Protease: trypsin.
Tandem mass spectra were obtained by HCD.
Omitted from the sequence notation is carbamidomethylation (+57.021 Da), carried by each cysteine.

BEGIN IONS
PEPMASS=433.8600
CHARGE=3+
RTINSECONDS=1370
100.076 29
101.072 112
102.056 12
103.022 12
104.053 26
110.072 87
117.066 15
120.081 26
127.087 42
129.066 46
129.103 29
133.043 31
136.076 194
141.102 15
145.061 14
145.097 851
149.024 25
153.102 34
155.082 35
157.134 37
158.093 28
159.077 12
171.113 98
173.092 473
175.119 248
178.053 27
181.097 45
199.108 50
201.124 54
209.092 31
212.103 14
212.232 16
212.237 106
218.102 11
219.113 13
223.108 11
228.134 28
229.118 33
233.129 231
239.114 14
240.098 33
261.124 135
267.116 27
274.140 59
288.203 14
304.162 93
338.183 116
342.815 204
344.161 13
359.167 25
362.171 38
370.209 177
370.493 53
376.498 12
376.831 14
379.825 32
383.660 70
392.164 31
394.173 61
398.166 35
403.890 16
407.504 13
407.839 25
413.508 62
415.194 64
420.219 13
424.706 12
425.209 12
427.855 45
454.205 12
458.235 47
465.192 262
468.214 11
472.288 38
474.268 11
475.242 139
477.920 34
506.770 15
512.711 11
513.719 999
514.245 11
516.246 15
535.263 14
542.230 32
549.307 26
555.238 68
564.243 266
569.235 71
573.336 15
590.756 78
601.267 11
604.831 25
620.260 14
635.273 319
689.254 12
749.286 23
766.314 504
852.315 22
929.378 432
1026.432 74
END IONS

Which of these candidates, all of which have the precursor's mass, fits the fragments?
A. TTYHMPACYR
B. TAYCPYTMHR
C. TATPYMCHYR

C, i.e. TATPYMCHYR. b and y ions with a match: 2 for A, 3 for B and 13 for C.

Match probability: 99%
Fragment ions:
mz,ion
104.053,imm M
110.072,imm H
133.043,imm C(cam)
136.076,imm Y
145.097,a2
155.082,b2-H2O
158.093,y1-NH3
171.113,internal TP-CO
173.092,b2
175.119,y1
181.097,internal TP-H2O
199.108,internal TP
233.129,internal PY-CO
261.124,internal PY
274.140,b3
338.183,y2
342.815,y7³⁺
344.161,internal TPY-H2O
362.171,internal TPY
376.498,y8³⁺
376.831,y8³⁺ iso1
383.660,y5²⁺
392.164,internal PYM
427.855,parent-H2O³⁺
465.192,y6²⁺
475.242,y3
513.719,y7²⁺
516.246,b5-H2O
555.238,y8-H2O²⁺
564.243,y8²⁺
590.756,y9-H2O²⁺
635.273,y4
689.254,internal PYMCH
749.286,y5-NH3
766.314,y5
852.315,internal PYMCHY
929.378,y6
1026.432,y7